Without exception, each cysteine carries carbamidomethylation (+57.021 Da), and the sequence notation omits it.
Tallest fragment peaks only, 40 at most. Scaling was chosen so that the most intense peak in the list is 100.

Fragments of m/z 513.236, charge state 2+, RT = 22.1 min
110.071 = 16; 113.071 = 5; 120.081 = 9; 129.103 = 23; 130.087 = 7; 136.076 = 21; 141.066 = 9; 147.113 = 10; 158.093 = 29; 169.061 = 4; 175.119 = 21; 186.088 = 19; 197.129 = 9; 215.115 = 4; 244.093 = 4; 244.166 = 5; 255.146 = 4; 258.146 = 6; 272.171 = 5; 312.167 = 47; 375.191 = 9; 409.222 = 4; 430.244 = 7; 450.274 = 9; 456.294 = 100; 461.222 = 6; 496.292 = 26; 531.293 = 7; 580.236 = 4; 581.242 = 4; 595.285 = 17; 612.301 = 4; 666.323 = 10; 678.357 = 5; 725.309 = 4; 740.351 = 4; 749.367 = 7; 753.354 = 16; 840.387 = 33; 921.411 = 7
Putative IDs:
- NASSAGEYAR 99%
Formula: C41H64N14O17; Explained intensity: 33%; Bonds covered: 6 of 9; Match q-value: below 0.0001
Annotated peaks:
110.071 = 16 "?"; 113.071 = 5 "?"; 120.081 = 9 "?"; 129.103 = 23 "?"; 130.087 = 7 "?"; 136.076 = 21 "Y immonium"; 141.066 = 9 "?"; 147.113 = 10 "?"; 158.093 = 29 "a2"; 169.061 = 4 "b2-NH3"; 175.119 = 21 "y1"; 186.088 = 19 "b2"; 197.129 = 9 "?"; 215.115 = 4 "?"; 244.093 = 4 "?"; 244.166 = 5 "?"; 255.146 = 4 "?"; 258.146 = 6 "?"; 272.171 = 5 "?"; 312.167 = 47 "?"; 375.191 = 9 "?"; 409.222 = 4 "y3"; 430.244 = 7 "?"; 450.274 = 9 "?"; 456.294 = 100 "?"; 461.222 = 6 "?"; 496.292 = 26 "?"; 531.293 = 7 "?"; 580.236 = 4 "?"; 581.242 = 4 "?"; 595.285 = 17 "y5"; 612.301 = 4 "?"; 666.323 = 10 "y6"; 678.357 = 5 "?"; 725.309 = 4 "?"; 740.351 = 4 "?"; 749.367 = 7 "?"; 753.354 = 16 "y7"; 840.387 = 33 "y8"; 921.411 = 7 "?"

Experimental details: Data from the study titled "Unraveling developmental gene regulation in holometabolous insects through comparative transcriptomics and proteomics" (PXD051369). Source organism: Bombyx mori. Sample details: material: whole animal; time: pupa, day 3 post-pupation; stage: pupa. Protease for the digest: trypsin. Spectra were acquired by HCD fragmentation; the instrument was Orbitrap Exploris 480.